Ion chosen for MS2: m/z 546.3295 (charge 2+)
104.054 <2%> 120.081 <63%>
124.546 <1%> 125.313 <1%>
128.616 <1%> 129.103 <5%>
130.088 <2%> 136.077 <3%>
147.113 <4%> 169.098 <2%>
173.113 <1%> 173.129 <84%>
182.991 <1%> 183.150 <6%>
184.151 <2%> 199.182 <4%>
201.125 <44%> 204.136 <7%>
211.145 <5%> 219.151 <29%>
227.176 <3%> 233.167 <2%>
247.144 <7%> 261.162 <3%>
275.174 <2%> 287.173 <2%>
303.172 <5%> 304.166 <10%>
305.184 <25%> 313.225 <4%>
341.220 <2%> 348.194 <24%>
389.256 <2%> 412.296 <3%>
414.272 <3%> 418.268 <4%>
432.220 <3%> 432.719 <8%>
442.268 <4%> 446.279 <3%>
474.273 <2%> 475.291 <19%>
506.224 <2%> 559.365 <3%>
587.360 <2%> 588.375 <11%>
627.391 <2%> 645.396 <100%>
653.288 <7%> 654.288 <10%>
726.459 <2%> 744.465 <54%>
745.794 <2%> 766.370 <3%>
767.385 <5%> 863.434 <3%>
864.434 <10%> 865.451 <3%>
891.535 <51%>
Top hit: SLFVGLGITGK
Match probability: 99%
Modifications: none
Precursor mass error: +5.3 ppm
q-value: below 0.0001
From protein: [Fe-S]-binding protein (C3Y92_12720, A0A4P6HLM2)
Protein positions: 16-26
Observed mass: 1090.644 Da
Stretches of unproven order: S1-L2
Interpreted peaks: 120.081 = immonium F, 129.103 = y1-H2O, 130.088 = y1-NH3, 147.113 = y1, 173.129 = a2, 201.125 = b2, 204.136 = y2, 219.151 = int. FV-CO, 233.167 = int. LF-CO, 247.144 = int. FV, 261.162 = int. LF, 287.173 = y3-H2O, 304.166 = int. FVG, 305.184 = y3, 341.220 = int. GLGI, 348.194 = b3, 418.268 = y4, 475.291 = y5, 588.375 = y6, 627.391 = y7-H2O, 645.396 = y7, 726.459 = y8-H2O, 744.465 = y8, 891.535 = y9

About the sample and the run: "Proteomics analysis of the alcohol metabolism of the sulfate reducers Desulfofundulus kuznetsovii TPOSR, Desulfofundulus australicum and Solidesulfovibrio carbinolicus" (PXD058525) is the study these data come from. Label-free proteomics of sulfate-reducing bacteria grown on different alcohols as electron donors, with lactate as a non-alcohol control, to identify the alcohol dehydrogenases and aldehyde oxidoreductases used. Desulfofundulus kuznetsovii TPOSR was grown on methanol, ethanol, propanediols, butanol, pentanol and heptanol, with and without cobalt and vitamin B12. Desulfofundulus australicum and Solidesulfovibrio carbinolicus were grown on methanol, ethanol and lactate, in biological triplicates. Recorded for this sample: material: cells; genotype: wild type; treatment: electron donor: methanol; dose: 20 mM; medium: sulfate basal medium with cobalt and vitamin B12; time: mid-exponential phase. Digestion enzyme: trypsin. Instrument: Orbitrap Exploris 480 (fragmentation by HCD).